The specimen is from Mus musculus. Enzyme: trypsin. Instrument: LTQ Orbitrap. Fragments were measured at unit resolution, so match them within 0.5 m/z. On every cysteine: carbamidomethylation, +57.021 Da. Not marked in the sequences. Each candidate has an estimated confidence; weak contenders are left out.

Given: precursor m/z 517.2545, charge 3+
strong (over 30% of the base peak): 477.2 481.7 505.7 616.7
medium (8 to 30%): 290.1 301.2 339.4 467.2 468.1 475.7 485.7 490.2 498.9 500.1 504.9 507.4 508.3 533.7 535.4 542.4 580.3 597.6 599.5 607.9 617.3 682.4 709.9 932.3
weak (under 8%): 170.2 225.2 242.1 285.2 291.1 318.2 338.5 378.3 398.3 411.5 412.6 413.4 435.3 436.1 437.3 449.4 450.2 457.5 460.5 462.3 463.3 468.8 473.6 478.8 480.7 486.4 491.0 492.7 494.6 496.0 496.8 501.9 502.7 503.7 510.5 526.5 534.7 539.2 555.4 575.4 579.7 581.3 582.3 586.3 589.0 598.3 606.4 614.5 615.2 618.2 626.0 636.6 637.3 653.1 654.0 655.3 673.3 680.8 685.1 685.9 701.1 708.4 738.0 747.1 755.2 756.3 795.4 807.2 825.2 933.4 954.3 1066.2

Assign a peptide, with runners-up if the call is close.
WMYHHSQLQGTR(+6.02)
Assignment confidence: 99%

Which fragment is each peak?
y3 at 339.4 | y5 at 580.3 | y6 at 708.4 | y7 at 795.4 | y7++ at 398.3 | y8 at 932.3 | y9++ at 535.4 | y10++ at 616.7 | y11++ at 682.4 | b2 at 318.2 | b5 at 755.2 | b7++ at 485.7 | b8++ at 542.4 | b9++ at 606.4 | y10-H2O++ at 607.9 | b9-H2O++ at 597.6 | a2 at 290.1 | y4 or y8++ at 467.2 | b7-H2O++ or b7-NH3++ at 477.2 | b8-H2O++ or b8-NH3++ at 533.7 | y5 iso1 at 581.3 | y8 iso1 at 933.4

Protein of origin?
Aflatoxin B1 aldehyde reductase member 2 (Akr7a2, Q8CG76), residues 306 to 317.